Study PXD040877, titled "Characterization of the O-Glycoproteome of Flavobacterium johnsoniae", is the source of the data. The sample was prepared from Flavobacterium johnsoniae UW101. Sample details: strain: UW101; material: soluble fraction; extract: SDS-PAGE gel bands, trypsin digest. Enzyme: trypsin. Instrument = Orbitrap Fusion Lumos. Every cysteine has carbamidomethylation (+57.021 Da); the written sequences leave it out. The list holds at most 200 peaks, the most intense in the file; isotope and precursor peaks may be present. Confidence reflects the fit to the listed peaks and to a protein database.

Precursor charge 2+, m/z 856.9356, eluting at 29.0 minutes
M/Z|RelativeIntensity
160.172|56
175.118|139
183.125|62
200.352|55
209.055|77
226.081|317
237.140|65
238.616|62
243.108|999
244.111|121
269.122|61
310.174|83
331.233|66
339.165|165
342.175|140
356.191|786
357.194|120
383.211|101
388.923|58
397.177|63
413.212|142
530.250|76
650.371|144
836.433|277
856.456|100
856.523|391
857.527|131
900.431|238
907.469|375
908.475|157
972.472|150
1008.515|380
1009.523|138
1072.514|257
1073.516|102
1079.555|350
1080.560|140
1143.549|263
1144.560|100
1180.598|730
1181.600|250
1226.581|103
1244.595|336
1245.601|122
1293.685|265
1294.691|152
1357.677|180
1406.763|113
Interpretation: NQLLTATAGEAIM(ox)AHR
Match confidence: confident, 99%
Modified residues: oxidation on M13
Monoisotopic mass: 1711.8676 Da
Explained intensity: 82%
Bond coverage: 9 of 15
Protein match: Large ribosomal subunit assembly factor BipA (bipA, A5FA32)
Position in protein: 450-465
What each peak is:
  243.11 b2
  356.19 b3
  1180.60 y12-CH4SO
  1008.52 y10-CH4SO
  907.47 y9-CH4SO
  1079.56 y11-CH4SO
  1244.60 y12
  226.08 b2-NH3
  836.43 y8-CH4SO
  1293.69 y13-CH4SO
  1143.55 y11
  1072.51 y10
  1181.60 y12-CH4SO isotope
  900.43 y8
  1357.68 y13
  339.17 b3-NH3
  908.48 y9-CH4SO isotope
  1294.69 y13-CH4SO isotope
  650.37 y6-CH4SO
  1080.56 y11-CH4SO isotope
  175.12 y1
  1009.52 y10-CH4SO isotope
  1245.60 y12 isotope
  244.11 b2 isotope
  357.19 b3 isotope
  1406.76 y14-CH4SO
  1226.58 y12-H2O
  1073.52 y10 isotope
  383.21 y3
  1144.56 y11 isotope
  530.25 y4